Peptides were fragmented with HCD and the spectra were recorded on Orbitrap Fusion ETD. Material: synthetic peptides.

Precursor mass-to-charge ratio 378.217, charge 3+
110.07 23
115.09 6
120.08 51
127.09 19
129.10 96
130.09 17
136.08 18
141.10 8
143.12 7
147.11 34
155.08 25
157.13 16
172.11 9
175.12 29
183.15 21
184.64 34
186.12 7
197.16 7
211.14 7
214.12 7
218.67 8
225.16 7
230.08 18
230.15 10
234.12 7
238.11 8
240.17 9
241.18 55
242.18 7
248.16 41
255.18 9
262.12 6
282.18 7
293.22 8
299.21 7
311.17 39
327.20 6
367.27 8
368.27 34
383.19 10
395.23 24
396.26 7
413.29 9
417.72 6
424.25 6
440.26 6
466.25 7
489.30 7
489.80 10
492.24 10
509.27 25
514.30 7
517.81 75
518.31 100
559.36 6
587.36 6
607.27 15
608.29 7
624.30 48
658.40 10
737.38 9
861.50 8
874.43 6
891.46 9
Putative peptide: KGLPIDNFTK - 99%
Modified residues: none; Chemical formula: C52H85N13O15; Share of listed intensity explained: 40%; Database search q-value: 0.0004; Precursor neutral mass: 1131.629 Da; Order not shown by the fragments: K1-G2
Ions assigned: 120.08 [immonium F], 129.10 [y1-H2O+], 130.09 [y1-NH3+], 141.10 [b3-H2O++], 147.11 [y1+], 186.12 [b2+], 230.15 [y2-H2O+], 248.16 [y2+], 255.18 [b5++], 282.18 [b3-NH3+], 299.21 [b3+], 368.27 [a4+], 395.23 [y3+], 396.26 [b4+], 417.72 [y7++], 492.24 [y4-NH3+], 509.27 [y4+], 607.27 [y5-NH3+], 624.30 [y5+], 737.38 [y6+]